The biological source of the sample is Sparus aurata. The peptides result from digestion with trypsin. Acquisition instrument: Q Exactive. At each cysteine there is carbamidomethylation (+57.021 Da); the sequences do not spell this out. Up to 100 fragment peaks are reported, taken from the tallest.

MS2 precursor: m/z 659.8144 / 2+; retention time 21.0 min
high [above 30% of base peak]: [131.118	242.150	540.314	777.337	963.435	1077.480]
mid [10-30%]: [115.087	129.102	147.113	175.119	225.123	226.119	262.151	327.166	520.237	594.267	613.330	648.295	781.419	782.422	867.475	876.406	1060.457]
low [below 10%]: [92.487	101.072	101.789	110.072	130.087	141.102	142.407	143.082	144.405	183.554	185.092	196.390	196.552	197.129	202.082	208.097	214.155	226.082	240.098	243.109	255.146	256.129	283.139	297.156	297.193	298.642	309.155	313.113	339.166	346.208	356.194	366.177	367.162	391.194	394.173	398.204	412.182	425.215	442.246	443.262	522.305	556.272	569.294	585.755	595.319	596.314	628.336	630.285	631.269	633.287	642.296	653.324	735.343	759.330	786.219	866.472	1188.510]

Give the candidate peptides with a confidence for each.
LQNSVEQEESR, probability 99%

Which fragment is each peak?
imm. Q 101.072, y_1 175.119, int NS 202.082, a_2 214.155, b_2-NH3 225.123, b_2 242.150, int QN 243.109, y_2 262.151, b_3-NH3 339.166, b_3 356.194, y_3 391.194, b_4-H2O 425.215, y_4 520.237, y_10-H2O 2+ 594.267, y_5-H2O 630.285, y_5-NH3 631.269, y_5 648.295, b_6-H2O 653.324, y_6-H2O 759.330, y_6 777.337, y_7 876.406, y_8 963.435, y_9-NH3 1060.457, y_9 1077.480, y_10-NH3 1188.510
Looks chimeric with: KPASAASPAPQTPTQPPAQK [z=3] - y_1 147.113, b_3 297.193, y_3 346.208, y_4 443.262, y_5 540.314, b_7 613.330, b_9 781.419, y_8 866.472